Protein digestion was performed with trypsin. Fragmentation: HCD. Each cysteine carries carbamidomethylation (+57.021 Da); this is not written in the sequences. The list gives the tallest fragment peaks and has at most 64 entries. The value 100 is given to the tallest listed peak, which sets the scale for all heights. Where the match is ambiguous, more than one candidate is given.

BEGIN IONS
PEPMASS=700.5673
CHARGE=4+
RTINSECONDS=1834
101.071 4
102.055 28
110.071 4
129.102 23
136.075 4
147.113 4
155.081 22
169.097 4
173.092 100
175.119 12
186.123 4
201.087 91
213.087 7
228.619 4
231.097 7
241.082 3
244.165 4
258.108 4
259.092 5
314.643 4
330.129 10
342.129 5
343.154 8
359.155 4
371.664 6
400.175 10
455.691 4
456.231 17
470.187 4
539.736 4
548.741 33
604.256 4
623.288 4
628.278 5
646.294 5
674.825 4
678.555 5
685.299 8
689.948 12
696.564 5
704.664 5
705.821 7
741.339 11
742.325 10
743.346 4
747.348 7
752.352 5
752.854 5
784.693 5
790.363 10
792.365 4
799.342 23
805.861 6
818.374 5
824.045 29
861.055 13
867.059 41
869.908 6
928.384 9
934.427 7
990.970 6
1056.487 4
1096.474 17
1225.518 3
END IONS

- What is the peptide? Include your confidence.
  1. AEETEQMIEKEAGKEPAEGGGGDGSHR	near certain, 99%

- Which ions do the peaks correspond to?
  m/z 101.071: imm. Q
m/z 102.055: imm. E
m/z 110.071: imm. H
m/z 169.097: internal PA
m/z 173.092: a2
m/z 175.119: y1
m/z 186.123: internal GK
m/z 201.087: b2
m/z 213.087: internal ET-H2O
m/z 228.619: y4++
m/z 231.097: internal ET
m/z 241.082: internal EE-H2O
m/z 258.108: internal EQ
m/z 259.092: internal EE
m/z 314.643: y6++
m/z 330.129: b3
m/z 343.154: y7++
m/z 359.155: internal TEQ
m/z 371.664: y8++
m/z 400.175: y9++
m/z 455.691: y10-H2O++
m/z 456.231: y4
m/z 539.736: y12-H2O++
m/z 548.741: y12++
m/z 604.256: y13-H2O++
m/z 623.288: y19+++
m/z 628.278: y6
m/z 685.299: y7
m/z 704.664: y21+++
m/z 705.821: y15++
m/z 741.339: y16++
m/z 742.325: y8
m/z 747.348: y22+++
m/z 790.363: y23+++
m/z 799.342: y9
m/z 805.861: y17++
m/z 824.045: y24+++
m/z 867.059: y25+++
m/z 869.908: y18++
m/z 928.384: y10
m/z 934.427: y19++
m/z 990.970: y20++
m/z 1056.487: y21++
m/z 1096.474: y12
m/z 1225.518: y13

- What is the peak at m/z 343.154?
  That's y7++ at m/z 343.154, in other words the last 7 residues (GGDGSHR), charge 2+.